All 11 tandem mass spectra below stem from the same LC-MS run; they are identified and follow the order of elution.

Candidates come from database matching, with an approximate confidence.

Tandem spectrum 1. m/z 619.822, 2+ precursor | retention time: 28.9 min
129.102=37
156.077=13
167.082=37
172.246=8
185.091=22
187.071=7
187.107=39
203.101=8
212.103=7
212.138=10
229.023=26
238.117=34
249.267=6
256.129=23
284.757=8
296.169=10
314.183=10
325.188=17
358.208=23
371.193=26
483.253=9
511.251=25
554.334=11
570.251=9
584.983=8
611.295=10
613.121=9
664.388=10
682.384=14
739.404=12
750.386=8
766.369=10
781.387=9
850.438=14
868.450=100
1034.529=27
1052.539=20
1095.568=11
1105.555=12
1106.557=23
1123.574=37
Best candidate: KTQPVQGEPSAP
Confidence: very high, 99%
Bond coverage: 8 of 11
Fragment matches:
167.082: int. PS-H2O
185.091: int. PS
187.071: int. GE
187.107: y2
212.138: b2-H2O
256.129: y3-H2O
325.188: int. QPV
358.208: b3
371.193: y4
483.253: b9++
511.251: int. PVQGE
554.334: b5
664.388: b6-H2O
682.384: b6
739.404: b7
766.369: y8-H2O
850.438: b8-H2O
868.450: b8
1034.529: b10-H2O
1052.539: b10
1105.555: b11-H2O
1106.557: b11-NH3
1123.574: b11

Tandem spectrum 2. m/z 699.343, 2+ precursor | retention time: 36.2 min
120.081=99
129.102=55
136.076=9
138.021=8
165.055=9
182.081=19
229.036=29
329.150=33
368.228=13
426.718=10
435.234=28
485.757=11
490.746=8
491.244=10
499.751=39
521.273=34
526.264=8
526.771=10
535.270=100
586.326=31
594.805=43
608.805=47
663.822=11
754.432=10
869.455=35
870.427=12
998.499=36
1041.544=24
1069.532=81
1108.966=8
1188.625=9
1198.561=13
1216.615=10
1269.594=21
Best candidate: KANNRVADEAFY
Confidence: very high, 99%
Bond coverage: 7 of 11
Fragment matches:
120.081: imm(F)
136.076: imm(Y)
182.081: y1
329.150: y2
426.718: b8-NH3++
435.234: b8++
490.746: b9-H2O++
491.244: b9-NH3++
499.751: b9++
526.264: b10-H2O++
535.270: b10++
608.805: b11++
754.432: b7
869.455: b8
998.499: b9
1041.544: a10
1069.532: b10
1198.561: y10
1216.615: b11
1269.594: y11

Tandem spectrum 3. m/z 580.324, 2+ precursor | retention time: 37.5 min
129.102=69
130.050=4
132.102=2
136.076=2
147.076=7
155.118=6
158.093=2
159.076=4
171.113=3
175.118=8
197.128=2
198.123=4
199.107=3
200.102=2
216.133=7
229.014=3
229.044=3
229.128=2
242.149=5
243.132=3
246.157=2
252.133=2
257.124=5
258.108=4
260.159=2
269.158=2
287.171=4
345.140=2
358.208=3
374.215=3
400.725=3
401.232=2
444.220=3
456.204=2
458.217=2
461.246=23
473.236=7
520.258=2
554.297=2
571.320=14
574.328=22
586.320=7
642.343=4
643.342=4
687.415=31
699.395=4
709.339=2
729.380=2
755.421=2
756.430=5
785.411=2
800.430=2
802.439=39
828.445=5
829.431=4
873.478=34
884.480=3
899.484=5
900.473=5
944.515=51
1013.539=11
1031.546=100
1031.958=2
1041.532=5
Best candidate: KSAADLISQAR
Confidence: very high, 99%
Bond coverage: 10 of 10
Fragment matches:
158.093: y1-NH3
159.076: int. SA
175.118: y1
198.123: b2-H2O
199.107: b2-NH3
200.102: int. QA
216.133: b2
229.128: y2-NH3
246.157: y2
258.108: int. AAD
269.158: b3-H2O
287.171: b3
345.140: int. SAAD
358.208: b4
374.215: y3
444.220: y4-NH3
456.204: b5-NH3
461.246: y4
473.236: b5
571.320: precursor-H2O++
574.328: y5
586.320: b6
687.415: y6
699.395: b7
785.411: y7-NH3
802.439: y7
873.478: y8
944.515: y9
1013.539: y10-H2O
1031.546: y10

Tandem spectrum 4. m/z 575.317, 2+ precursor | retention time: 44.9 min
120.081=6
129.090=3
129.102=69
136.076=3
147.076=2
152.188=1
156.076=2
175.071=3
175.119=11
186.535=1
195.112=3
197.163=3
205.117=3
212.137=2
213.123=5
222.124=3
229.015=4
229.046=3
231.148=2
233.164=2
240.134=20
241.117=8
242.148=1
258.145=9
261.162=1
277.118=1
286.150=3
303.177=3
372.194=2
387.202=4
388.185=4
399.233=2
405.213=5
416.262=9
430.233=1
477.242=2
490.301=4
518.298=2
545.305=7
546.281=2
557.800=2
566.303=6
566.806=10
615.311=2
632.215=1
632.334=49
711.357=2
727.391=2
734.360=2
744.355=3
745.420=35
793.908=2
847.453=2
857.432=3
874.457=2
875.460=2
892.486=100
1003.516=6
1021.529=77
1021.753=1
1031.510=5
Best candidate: KEFLSELQR
Confidence: very high, 99%
Bond coverage: 8 of 8
Fragment matches:
120.081: imm(F)
175.119: y1
233.164: int. FL-CO
240.134: b2-H2O
241.117: b2-NH3
242.148: int. LQ
258.145: b2
261.162: int. FL
277.118: int. EF
286.150: y2-NH3
303.177: y2
387.202: b3-H2O
388.185: b3-NH3
399.233: y3-NH3
405.213: b3
416.262: y3
490.301: a4
518.298: b4
545.305: y4
566.806: precursor-NH3++
615.311: y5-NH3
632.334: y5
745.420: y6
847.453: b7
875.460: y7-NH3
892.486: y7
1003.516: y8-H2O
1021.529: y8

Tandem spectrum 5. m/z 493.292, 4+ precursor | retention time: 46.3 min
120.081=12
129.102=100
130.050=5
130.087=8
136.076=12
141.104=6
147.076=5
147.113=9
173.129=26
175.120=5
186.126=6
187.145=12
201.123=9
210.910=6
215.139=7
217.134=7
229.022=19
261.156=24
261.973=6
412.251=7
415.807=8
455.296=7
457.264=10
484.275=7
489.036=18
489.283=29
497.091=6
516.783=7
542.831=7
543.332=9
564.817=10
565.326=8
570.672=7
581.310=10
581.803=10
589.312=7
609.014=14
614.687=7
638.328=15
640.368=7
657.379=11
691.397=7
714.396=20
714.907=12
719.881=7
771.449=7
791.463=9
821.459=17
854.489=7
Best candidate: KSLTINGKEQLLRLDNK
Confidence: high, 90%
Bond coverage: 7 of 16
Fragment matches:
129.102: y1-H2O
130.087: y1-NH3
147.113: y1
261.156: y2
412.251: b4-H2O
484.275: int. EQLL
489.036: precursor-NH3++++
489.283: precursor-NH3++++ isotope
564.817: y9++
570.672: b15+++
614.687: y16+++
640.368: b6-NH3
657.379: y11++
714.396: y12++
821.459: y14++

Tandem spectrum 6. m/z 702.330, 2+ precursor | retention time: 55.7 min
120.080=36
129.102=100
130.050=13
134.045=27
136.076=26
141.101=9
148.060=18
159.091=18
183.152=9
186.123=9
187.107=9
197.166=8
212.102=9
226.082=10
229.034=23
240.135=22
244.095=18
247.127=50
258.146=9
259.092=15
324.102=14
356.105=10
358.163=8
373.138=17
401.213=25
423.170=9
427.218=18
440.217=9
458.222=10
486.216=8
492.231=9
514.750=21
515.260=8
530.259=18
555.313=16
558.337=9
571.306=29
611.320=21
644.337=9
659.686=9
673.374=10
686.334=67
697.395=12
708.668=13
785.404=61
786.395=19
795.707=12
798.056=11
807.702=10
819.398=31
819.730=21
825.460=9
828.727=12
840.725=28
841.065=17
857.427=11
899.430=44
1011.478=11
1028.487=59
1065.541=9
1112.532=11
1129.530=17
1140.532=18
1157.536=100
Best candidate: KEAELDVNEELD
Confidence: very high, 99%
Bond coverage: 9 of 11
Fragment matches:
134.045: y1
240.135: b2-H2O
247.127: y2
258.146: b2
358.163: y3-H2O
373.138: int. NEE
440.217: b4-H2O
458.222: b4
486.216: int. NEEL
514.750: b9++
571.306: b5
686.334: b6
785.404: b7
899.430: b8
1011.478: b9-NH3
1028.487: b9
1129.530: a10
1157.536: b10

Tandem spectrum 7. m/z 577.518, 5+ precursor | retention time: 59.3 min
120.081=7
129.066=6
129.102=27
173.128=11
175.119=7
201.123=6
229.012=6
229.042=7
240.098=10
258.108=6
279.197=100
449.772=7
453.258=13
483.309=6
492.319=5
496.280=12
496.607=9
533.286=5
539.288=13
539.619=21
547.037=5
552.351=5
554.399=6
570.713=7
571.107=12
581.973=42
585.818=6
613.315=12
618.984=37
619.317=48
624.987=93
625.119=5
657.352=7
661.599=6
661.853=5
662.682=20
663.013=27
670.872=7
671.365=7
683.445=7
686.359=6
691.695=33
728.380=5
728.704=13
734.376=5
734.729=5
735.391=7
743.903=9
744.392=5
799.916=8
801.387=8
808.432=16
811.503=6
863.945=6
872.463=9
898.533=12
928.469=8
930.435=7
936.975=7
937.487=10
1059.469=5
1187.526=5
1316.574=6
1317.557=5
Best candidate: KLKAIEQSIEQEEGLNRSSADLRIR
Confidence: high, 90%
Bond coverage: 11 of 24
Fragment matches:
173.128: int. SI-CO
175.119: y1
201.123: int. SI
240.098: int. EQ-H2O
258.108: int. EQ
279.197: y4++
449.772: b8++
453.258: y12+++
496.280: y13+++
539.288: y14+++
539.619: y14+++ isotope
554.399: b5
581.973: y15+++
585.818: y10-NH3++
624.987: y16+++
662.682: y17+++
663.013: y17+++ isotope
670.872: y12-NH3++
683.445: b6
691.695: y18+++
734.376: y19+++
735.391: y13-NH3++
743.903: y13++
799.916: y14-NH3++
808.432: y14++
811.503: b7
863.945: y15-NH3++
872.463: y15++
898.533: b8
928.469: y16-NH3++
936.975: y16++

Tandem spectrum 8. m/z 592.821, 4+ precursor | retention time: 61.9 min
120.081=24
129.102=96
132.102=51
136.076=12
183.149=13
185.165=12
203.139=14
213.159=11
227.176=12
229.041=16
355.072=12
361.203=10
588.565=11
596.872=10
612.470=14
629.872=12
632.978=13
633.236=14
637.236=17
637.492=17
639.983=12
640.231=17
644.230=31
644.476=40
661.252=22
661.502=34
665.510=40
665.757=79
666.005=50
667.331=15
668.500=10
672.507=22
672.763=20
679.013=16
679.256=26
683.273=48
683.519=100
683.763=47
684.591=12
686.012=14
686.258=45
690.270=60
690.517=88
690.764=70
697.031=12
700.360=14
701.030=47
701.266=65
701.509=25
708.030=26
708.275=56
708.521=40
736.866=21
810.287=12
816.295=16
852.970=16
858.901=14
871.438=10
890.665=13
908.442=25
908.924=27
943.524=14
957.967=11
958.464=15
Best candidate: KVLLVVDEPHADWAKC[Carbamidomethyl]FRGK
Confidence: high, 90%
Bond coverage: 5 of 19
Fragment matches:
120.081: imm(F)
129.102: y1-H2O
588.565: precursor-NH3++++
667.331: y5
736.866: y12++
858.901: y14++
908.442: y15++
957.967: y16++
958.464: y16++ isotope

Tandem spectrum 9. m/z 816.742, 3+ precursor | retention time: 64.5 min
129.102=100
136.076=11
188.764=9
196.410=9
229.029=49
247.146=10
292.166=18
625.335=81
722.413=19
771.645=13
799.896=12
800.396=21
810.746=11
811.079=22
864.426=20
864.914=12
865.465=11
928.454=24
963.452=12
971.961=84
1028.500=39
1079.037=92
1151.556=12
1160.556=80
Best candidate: KYTISQEAYDQRQDTVRSFL
Confidence: high, 90%
Bond coverage: 9 of 19
Fragment matches:
136.076: imm(Y)
292.166: b2
625.335: y10++
722.413: y6
799.896: y13++
800.396: y13++ isotope
810.746: precursor-H2O+++
811.079: precursor-NH3+++
864.426: y14++
928.454: y15++
963.452: y16-NH3++
971.961: y16++
1028.500: y17++
1079.037: y18++
1151.556: y19-H2O++
1160.556: y19++

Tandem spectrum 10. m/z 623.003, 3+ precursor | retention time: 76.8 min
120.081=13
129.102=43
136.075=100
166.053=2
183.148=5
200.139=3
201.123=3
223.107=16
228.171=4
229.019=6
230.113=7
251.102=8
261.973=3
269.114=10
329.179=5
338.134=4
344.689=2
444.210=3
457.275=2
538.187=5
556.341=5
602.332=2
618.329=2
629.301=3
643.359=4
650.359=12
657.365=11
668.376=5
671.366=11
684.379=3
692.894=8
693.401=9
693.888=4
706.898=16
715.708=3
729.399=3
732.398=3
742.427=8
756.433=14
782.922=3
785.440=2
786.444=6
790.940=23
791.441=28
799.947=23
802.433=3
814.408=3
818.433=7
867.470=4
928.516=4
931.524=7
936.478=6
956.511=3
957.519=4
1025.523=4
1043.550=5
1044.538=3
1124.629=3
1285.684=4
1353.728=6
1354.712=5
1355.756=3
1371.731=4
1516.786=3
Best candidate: KVTQVDFLPREVVSYS
Confidence: very high, 99%
Bond coverage: 10 of 15
Fragment matches:
120.081: imm(F)
136.075: imm(Y)
201.123: int. VT
228.171: b2
230.113: int. TQ
251.102: y2-H2O
269.114: y2
329.179: int. VTQ
338.134: y3-H2O
444.210: int. TQVD
457.275: b4
556.341: b5
657.365: b11++
668.376: int. PREVVS
671.366: b6
706.898: b12++
756.433: b13++
790.940: b14-H2O++
791.441: b14-NH3++
799.947: b14++
818.433: b7
931.524: b8
936.478: y8

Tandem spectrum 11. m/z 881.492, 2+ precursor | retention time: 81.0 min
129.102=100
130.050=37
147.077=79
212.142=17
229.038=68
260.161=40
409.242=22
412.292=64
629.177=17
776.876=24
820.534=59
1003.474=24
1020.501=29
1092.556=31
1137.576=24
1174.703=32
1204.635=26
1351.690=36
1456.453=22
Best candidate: KLGLPPLTPEQQEALQ
Confidence: high, 90%
Bond coverage: 4 of 15
Fragment matches:
130.050: y1-NH3
147.077: y1
260.161: y2
409.242: int. PPLT
412.292: b4
820.534: b8

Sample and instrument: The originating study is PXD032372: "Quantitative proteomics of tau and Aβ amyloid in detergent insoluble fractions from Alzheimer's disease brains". organism=Homo sapiens. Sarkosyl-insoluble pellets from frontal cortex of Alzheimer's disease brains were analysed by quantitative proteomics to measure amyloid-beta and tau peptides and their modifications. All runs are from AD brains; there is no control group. Recorded for this sample: material: frontal cortex; clinical group: Alzheimer's disease. Digestion enzyme: Lys-N. Data were collected with HCD fragmentation on Orbitrap Eclipse.